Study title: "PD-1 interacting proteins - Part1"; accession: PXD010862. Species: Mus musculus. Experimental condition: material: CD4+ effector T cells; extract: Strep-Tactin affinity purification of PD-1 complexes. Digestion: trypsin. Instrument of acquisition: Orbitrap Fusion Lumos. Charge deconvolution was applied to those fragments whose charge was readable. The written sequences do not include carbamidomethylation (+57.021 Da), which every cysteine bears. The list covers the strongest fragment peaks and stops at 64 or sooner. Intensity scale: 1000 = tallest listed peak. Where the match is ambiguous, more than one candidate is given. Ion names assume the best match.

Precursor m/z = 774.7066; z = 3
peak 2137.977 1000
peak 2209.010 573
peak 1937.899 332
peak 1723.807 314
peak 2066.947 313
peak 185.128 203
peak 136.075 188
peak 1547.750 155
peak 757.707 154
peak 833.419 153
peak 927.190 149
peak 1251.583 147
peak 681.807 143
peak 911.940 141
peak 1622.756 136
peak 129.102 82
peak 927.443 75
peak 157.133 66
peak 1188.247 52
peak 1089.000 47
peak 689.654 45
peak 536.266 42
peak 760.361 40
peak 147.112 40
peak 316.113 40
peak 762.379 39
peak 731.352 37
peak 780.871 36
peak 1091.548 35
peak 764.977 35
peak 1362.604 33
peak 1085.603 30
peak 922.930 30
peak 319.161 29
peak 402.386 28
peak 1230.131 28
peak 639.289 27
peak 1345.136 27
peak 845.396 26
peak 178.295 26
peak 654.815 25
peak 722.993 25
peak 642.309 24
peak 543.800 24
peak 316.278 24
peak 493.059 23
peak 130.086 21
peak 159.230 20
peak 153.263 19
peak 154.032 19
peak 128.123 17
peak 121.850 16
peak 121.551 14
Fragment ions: y1 at 147.112, y3 at 319.161, y7 at 762.379, y8 at 833.419, y10^2+ at 536.266, y13 at 1362.604, y13^2+ at 681.807, y15 at 1622.756, y16 at 1723.807, y17^2+ at 911.940, y18 at 1937.899, y19 at 2066.947, y19^3+ at 689.654, y20 at 2137.977, y21 at 2209.010, b2 at 185.128, b12 at 1251.583, b15^2+ at 780.871, y1-H2O at 129.102, y1-NH3 at 130.086, a2 at 157.133, internal-AED at 316.113
Best candidate: LAAEDVTFIGPDTHAIQAMGDK plus a sodium ion in place of a proton (+21.982 Da), site not determined
Match probability: 90%
Taxon: Mus musculus